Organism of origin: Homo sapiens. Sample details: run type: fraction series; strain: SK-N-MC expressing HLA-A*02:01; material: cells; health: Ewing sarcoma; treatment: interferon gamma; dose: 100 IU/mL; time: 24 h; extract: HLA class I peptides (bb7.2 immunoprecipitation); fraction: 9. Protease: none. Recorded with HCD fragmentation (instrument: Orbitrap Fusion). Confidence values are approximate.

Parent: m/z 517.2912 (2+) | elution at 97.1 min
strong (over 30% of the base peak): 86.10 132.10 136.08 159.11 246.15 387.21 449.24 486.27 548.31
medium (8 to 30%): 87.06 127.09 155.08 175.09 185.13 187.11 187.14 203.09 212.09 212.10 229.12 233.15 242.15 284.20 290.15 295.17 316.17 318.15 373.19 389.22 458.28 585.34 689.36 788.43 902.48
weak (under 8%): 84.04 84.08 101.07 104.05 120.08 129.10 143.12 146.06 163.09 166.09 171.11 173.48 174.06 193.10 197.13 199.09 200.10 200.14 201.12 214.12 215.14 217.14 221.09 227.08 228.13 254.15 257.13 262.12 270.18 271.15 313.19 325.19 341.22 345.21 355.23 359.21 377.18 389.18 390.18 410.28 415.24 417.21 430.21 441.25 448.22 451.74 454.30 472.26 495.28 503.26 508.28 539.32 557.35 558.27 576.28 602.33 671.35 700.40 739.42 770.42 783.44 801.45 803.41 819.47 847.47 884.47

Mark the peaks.
| m/z | ion |
|---|---|
| 86.10 | L/I immonium |
| 104.05 | M immonium |
| 127.09 | PG-CO internal |
| 132.10 | y1 |
| 136.08 | Y immonium |
| 143.12 | AV-CO internal |
| 155.08 | PG internal |
| 171.11 | AV internal |
| 175.09 | a2 |
| 185.13 | IA internal |
| 193.10 | GY-CO internal |
| 197.13 | VP internal |
| 203.09 | b2 |
| 221.09 | GY internal |
| 254.15 | VPG internal |
| 270.18 | AVV internal |
| 284.20 | IAV internal |
| 295.17 | y2 |
| 316.17 | b3 |
| 318.15 | PGY internal |
| 359.21 | a4 |
| 387.21 | b4 |
| 415.24 | MIAV internal |
| 417.21 | VPGY internal |
| 449.24 | y4 |
| 458.28 | a5 |
| 486.27 | b5 |
| 508.28 | p-H2O²⁺ |
| 548.31 | y5 |
| 557.35 | a6 |
| 585.34 | b6 |
| 739.42 | b8 |
| 884.47 | b9-H2O |
| 902.48 | b9 |

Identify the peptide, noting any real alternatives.
AMIAVVPGYI - 0.99